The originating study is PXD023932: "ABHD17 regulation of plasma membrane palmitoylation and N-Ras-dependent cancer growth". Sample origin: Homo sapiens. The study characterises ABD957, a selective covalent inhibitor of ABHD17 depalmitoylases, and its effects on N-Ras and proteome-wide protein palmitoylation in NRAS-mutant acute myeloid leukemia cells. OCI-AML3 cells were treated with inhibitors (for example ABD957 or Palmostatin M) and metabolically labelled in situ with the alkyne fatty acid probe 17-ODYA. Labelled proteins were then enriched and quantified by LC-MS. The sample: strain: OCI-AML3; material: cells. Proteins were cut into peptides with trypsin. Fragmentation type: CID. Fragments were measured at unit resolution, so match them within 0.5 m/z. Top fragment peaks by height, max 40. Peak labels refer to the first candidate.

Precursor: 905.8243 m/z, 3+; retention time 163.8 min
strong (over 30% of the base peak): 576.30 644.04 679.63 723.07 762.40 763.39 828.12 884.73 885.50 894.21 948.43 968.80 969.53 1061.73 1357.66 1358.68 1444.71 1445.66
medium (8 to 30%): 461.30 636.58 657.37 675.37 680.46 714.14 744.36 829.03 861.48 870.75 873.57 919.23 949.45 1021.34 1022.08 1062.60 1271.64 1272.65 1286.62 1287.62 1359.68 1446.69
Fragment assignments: 461.30 y4; 576.30 y5; 636.58 y12++; 657.37 b4 or y6-H2O; 675.37 y6; 679.63 y13++ or b10++; 714.14 b11-H2O++; 723.07 b11++; 744.36 y7-H2O or a5; 762.40 y7; 763.39 y7 M+1; 828.12 b13++; 861.48 y8; 873.57 b6; 884.73 b14++; 919.23 b15-H2O++; 948.43 y9; 949.45 y9 M+1; 968.80 b16-H2O++; 1021.34 b17++ or y19-H2O++; 1061.73 y10 or b18-H2O++; 1271.64 y12; 1272.65 y12 M+1; 1286.62 b9; 1287.62 b9 M+1; 1357.66 b10; 1358.68 y13; 1359.68 y13 M+1; 1444.71 b11; 1445.66 b11 M+1
Best hit: (+229.16)-LNVTS(+27.99)TWNLASPLLSVSVDGTQR
Probability correct: 40%
Other contenders: (+229.16)-LNVTST(+27.99)WNLASPLLSVSVDGTQR, 35%; (+229.16)-LNVT(+27.99)STWNLASPLLSVSVDGTQR, 10%
Positional isomers that this scan does not fully resolve.
Protein: Propionyl-CoA carboxylase alpha chain, mitochondrial (PCCA, P05165)
Residues: 590-612
Protein's organism: Homo sapiens
Measured neutral mass: 2714.451 Da